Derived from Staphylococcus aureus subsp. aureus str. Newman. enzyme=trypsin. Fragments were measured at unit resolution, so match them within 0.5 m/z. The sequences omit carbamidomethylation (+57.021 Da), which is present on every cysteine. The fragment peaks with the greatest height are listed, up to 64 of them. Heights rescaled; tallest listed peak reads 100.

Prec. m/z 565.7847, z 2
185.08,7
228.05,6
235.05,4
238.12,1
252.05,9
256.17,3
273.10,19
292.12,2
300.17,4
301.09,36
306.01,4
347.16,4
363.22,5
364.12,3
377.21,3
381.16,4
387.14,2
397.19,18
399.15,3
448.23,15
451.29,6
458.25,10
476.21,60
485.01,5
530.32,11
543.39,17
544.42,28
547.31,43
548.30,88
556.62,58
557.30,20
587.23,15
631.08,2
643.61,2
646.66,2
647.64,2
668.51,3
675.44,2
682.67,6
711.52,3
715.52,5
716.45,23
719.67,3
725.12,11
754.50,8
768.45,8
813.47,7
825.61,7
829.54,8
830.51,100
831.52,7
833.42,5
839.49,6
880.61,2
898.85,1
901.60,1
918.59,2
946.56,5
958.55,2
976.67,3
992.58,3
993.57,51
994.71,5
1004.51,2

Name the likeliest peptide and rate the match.
HYNGDFVIR[+10.0083]
Probability correct: 99%
Not ruled out: none close

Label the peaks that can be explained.
185.08 y1, 273.10 a2, 301.09 b2, 387.14 a3, 397.19 b3-H2O, 544.42 y4, 556.62 p-H2O 2+, 587.23 b5, 716.45 y6, 813.47 y7-NH3, 830.51 y7, 831.52 y7 M+1, 833.42 b7, 946.56 b8, 993.57 y8, 994.71 y8 M+1

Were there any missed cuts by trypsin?
There are none.